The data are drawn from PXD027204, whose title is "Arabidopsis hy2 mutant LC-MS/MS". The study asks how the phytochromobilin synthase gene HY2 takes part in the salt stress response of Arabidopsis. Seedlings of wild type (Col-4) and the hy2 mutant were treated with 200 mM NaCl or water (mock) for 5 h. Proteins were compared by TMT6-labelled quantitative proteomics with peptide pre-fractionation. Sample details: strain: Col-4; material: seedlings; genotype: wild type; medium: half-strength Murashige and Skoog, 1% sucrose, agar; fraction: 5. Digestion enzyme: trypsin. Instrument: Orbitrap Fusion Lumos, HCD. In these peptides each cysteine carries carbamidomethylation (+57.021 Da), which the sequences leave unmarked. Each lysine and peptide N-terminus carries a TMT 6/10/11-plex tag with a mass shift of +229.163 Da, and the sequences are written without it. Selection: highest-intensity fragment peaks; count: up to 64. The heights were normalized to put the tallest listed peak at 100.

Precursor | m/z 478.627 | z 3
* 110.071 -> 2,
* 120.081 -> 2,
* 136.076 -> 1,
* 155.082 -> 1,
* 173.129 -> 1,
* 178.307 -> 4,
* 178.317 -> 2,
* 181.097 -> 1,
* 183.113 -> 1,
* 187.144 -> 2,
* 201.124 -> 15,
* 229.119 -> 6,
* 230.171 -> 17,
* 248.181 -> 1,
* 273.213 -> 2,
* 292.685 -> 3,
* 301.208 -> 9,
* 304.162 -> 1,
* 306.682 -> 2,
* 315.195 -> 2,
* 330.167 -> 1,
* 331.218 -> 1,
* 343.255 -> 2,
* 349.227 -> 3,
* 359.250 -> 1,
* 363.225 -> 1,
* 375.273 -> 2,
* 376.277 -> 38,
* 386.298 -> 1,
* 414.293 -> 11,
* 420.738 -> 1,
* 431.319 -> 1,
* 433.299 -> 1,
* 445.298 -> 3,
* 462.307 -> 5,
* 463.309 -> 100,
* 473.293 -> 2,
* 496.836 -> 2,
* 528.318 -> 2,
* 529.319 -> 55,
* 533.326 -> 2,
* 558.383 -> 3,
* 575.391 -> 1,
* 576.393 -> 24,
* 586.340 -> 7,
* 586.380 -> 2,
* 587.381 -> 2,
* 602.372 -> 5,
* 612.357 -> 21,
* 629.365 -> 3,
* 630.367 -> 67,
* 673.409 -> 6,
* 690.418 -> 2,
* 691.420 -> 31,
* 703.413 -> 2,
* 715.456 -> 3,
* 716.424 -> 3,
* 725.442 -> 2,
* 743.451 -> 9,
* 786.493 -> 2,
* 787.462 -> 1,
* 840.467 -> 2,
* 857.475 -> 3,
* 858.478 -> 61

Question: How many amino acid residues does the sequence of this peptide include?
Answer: Its length is 9 residues.

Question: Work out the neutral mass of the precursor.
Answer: Neutral mass = 3 × (m/z − 1.00728) = 1432.859 Da.

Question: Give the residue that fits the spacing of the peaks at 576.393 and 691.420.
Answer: Subtraction gives 115.027, which matches the residue mass of aspartate (D) (115.027).

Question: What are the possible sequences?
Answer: ALDTLDLSK
Est. probability: 99%
Alternative assignments: none

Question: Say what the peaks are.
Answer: [(173.129, "int LS-CO"), (183.113, "int LS-H2O"), (201.124, "int LS"), (229.119, "int LD"), (230.171, "cleaved tag"), (273.213, "a1"), (301.208, "b1"), (330.167, "int LDT"), (359.250, "y1-NH3"), (376.277, "y1"), (386.298, "a2"), (414.293, "b2"), (445.298, "y2-H2O"), (463.309, "y2"), (529.319, "b3"), (558.383, "y3-H2O"), (576.393, "y3"), (602.372, "a4"), (612.357, "b4-H2O"), (630.367, "b4"), (673.409, "y4-H2O"), (691.420, "y4"), (715.456, "a5"), (725.442, "b5-H2O"), (743.451, "b5"), (786.493, "y5-H2O"), (840.467, "b6-H2O"), (858.478, "b6")]

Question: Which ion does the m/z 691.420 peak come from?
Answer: m/z 691.420 is y4: the last 4 residues (DLSK), charge 1+.